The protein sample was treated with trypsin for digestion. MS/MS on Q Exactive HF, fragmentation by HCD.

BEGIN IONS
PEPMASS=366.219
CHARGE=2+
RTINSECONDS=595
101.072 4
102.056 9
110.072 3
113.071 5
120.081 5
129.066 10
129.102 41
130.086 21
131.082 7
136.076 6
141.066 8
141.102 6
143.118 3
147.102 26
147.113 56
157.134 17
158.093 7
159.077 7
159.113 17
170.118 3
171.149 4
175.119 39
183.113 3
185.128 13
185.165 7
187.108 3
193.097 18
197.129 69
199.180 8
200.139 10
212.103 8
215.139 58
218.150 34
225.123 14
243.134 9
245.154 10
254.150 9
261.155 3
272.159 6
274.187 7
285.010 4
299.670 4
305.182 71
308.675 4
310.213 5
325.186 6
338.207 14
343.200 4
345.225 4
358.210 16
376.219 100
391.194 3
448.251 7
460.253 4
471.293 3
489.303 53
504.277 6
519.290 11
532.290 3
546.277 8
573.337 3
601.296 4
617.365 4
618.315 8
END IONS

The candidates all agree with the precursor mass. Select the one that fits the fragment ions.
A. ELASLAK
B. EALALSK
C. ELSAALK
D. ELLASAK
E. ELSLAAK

Answer: D
Matched b and y fragment ions: 5 for A, 1 for B, 4 for C, 7 for D and 5 for E.

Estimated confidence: 0.99
Fragment ions: 147.113 (y1+); 218.150 (y2+); 305.182 (y3+); 376.219 (y4+); 489.303 (y5+); 245.154 (y5++); 243.134 (b2+); 129.102 (y1-H2O+); 130.086 (y1-NH3+); 200.139 (y2-H2O+); 358.210 (y4-H2O+); 471.293 (y5-H2O+); 225.123 (b2-H2O+); 338.207 (b3-H2O+); 102.056 (a1+); 215.139 (a2+); 131.082 (int AS-CO); 141.066 (int AS-H2O); 157.134 (int LA-CO); 159.077 (int AS); 185.128 (int LA); 254.150 (int LAS-H2O); 272.159 (int LAS); 343.200 (int LASA)